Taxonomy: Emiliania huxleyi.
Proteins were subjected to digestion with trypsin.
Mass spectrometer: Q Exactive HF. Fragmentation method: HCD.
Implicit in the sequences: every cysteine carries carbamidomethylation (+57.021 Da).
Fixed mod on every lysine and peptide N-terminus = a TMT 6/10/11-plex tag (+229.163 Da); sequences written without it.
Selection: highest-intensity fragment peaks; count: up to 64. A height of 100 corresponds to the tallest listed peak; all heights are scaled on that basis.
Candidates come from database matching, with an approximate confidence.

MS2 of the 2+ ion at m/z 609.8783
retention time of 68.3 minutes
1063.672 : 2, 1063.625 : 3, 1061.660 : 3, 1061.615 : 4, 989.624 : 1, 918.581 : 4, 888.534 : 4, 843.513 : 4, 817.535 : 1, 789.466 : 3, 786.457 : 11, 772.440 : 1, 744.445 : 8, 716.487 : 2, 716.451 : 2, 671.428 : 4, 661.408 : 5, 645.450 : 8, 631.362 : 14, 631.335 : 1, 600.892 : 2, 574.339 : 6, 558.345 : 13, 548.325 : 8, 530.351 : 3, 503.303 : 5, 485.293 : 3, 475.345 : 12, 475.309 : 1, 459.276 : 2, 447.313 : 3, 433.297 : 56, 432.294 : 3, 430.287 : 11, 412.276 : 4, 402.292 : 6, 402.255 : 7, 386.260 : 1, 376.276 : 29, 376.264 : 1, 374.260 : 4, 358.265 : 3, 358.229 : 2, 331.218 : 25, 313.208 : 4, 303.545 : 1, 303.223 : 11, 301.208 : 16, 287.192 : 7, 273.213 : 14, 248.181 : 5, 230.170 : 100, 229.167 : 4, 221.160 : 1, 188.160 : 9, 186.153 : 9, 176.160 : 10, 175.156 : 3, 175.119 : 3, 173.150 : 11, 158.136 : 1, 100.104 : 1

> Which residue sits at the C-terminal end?
Lysine, symbol K.

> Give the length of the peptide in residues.
The peptide is 7 residues long.

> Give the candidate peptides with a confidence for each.
* TVQLDGK: 99%

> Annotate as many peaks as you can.
376.276 → y1
433.297 → y2
548.325 → y3
661.408 → y4
789.466 → y5
888.534 → y6
331.218 → b1
430.287 → b2
558.345 → b3
671.428 → b4
786.457 → b5
358.265 → y1-H2O
772.440 → y5-NH3
412.276 → b2-H2O
303.223 → a1
402.292 → a2
530.351 → a3
230.170 → tag ion
Likely co-fragmented peptide: ATTAGLVK (2+, m/z 609.90): b2 402.255, y2 475.345, b3 503.303, b4 574.339, b5 631.362, y4 645.450, y5 716.487, b6 744.445, y6 817.535, b7 843.513, y7 918.581